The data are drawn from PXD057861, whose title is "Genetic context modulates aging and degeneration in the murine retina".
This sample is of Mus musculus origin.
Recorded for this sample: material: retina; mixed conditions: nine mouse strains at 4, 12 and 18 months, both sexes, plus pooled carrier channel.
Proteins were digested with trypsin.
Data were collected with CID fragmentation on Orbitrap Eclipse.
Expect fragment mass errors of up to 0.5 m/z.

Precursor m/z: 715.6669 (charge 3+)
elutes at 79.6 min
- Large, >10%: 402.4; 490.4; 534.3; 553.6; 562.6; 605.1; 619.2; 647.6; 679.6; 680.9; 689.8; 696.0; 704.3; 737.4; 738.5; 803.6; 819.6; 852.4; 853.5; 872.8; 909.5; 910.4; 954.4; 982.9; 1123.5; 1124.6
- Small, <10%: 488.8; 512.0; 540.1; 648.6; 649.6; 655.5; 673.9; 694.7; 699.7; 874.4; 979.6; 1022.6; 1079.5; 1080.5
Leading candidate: [+304.2071]-TQLGDC[+57.0215]SGIGDPTHYGY - 0.99
PTMs: a TMTpro tag on the N-terminus and carbamidomethylation on C6
Chemical formula: C86[13C]7H138N22[15N]2O32S
Share of listed intensity explained: 78%
Bond coverage: 11 of 16
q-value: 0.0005
Species: Mus musculus
Observed mass: 2143.979 Da
Termini: one end was not made by the enzyme
Residues the ladder does not order: T1-Q2, L3-D5, P12-H14
Peaks accounted for:
| m/z | ion |
|---|---|
| 982.9 | b16(2+) |
| 872.8 | b14(2+) |
| 619.2 | b9(2+) |
| 909.5 | y8 |
| 553.6 | b8-18(2+) |
| 954.4 | b15(2+) |
| 910.4 | y8+i |
| 647.6 | b3 or b10(2+) |
| 737.4 | y6 |
| 1123.5 | b8 |
| 562.6 | b8(2+) |
| 534.3 | b2 |
| 696.0 | b11-18(2+) |
| 738.5 | y6+i |
| 852.4 | y7 |
| 402.4 | y3 |
| 1124.6 | b8+i |
| 490.4 | b6(2+) |
| 853.5 | y7+i |
| 819.6 | b5 |
| 979.6 | b6 |
| 512.0 | y9(2+) |
| 1079.5 | y10 |
| 540.1 | y10(2+) |
| 1022.6 | y9 |